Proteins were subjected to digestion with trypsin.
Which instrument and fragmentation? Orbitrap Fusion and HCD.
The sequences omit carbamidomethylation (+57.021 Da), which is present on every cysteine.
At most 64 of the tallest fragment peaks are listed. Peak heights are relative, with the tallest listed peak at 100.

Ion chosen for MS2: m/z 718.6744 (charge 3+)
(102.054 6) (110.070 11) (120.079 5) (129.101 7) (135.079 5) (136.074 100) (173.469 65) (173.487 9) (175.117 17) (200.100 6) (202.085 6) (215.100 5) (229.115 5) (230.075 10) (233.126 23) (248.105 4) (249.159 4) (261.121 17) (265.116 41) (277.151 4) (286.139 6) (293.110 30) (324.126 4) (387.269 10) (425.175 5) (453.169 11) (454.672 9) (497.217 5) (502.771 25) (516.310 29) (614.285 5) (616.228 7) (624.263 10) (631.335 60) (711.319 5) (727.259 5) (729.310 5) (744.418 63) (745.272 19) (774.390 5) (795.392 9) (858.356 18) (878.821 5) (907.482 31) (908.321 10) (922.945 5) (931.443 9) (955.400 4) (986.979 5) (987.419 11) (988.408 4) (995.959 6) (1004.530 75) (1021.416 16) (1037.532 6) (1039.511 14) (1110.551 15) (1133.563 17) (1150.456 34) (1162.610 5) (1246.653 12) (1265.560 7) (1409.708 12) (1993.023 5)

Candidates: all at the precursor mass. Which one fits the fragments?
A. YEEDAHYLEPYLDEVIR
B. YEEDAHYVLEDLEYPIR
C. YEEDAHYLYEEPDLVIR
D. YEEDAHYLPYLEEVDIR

Candidate A.

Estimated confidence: 99%
Peaks accounted for:
102.054 → E immonium
110.070 → H immonium
136.074 → Y immonium
175.117 → y1
229.115 → internal LD
233.126 → internal PY-CO
249.159 → internal YL-CO
261.121 → internal PY
265.116 → a2
277.151 → internal YL
293.110 → b2
324.126 → internal DAH
387.269 → y3
453.169 → internal EDAH
454.672 → b7 2+
502.771 → y8 2+
516.310 → y4
624.263 → b10 2+
631.335 → y5
727.259 → b6-H2O
744.418 → y6
745.272 → b6
907.482 → y7
931.443 → y15 2+
995.959 → y16 2+
1004.530 → y8
1021.416 → b8
1133.563 → y9
1150.456 → b9
1246.653 → y10
1409.708 → y11